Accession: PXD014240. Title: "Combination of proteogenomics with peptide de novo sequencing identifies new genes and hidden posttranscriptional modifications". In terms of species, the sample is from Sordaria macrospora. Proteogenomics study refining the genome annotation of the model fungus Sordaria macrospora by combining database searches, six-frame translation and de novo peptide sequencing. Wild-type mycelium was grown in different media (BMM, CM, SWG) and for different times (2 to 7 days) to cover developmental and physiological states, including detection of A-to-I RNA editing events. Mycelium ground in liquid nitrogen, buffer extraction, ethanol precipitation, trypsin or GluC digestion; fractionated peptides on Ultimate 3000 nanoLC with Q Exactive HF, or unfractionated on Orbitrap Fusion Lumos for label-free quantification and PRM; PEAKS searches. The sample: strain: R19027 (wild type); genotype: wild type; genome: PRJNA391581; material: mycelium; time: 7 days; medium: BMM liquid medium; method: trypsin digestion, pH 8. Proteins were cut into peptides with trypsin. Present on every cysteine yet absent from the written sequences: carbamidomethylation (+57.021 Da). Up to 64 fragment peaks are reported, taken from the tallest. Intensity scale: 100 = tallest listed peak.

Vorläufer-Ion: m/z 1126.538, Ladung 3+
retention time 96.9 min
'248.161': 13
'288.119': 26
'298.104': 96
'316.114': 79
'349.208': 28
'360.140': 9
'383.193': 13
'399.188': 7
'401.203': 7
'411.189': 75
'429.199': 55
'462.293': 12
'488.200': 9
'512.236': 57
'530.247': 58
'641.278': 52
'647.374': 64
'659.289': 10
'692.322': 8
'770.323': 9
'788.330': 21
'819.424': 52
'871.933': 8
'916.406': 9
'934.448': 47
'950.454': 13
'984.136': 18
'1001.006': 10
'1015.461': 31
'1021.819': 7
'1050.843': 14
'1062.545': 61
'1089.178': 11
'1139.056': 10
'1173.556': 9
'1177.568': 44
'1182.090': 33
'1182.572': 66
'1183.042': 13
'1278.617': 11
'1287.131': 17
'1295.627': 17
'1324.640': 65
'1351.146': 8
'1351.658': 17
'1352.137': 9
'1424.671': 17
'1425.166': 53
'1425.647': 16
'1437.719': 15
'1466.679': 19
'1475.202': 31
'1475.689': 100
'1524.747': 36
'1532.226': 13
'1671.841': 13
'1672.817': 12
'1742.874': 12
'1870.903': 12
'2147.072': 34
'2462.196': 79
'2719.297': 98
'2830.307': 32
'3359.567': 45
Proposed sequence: (ac)-ADSLTEEQVSEFKEAFSLFDKDGDGQITTK
Probability: 99%
Next best: nothing close
Chemical formula: C147H225N35O56
Theoretical neutral mass: 3376.5834 Da
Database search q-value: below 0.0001
Protein: Calmodulin (SMACR_04466, A0A8S8ZUQ1)
Taxon: Sordaria macrospora
Peak annotations:
2719.297: y24
298.104: b3-H2O
2462.196: y22
316.114: b3
411.189: b4-H2O
1324.640: y12
647.374: y6
1062.545: y10
530.247: b5
512.236: b5-H2O
429.199: b4
1425.166: y25 2+ iso1
819.424: y8
641.278: b6-H2O
934.448: y9
1177.568: y11
1524.747: y14
2147.072: y19
1015.461: b9
1475.202: y26 2+
349.208: y3
288.119: a3
788.330: b7
1466.679: y26-NH3 2+
1351.658: y24-NH3 2+
1424.671: y25 2+
1287.131: y23-NH3 2+
1295.627: y23 2+
1437.719: y13
1671.841: y15
248.161: y2
1742.874: y16
462.293: y4
659.289: b6
770.323: b7-H2O
360.140: int TEE
488.200: int TEEQ
1173.556: y21-NH3 2+
871.933: y16 2+
1351.146: y24-H2O 2+
401.203: y8-H2O 2+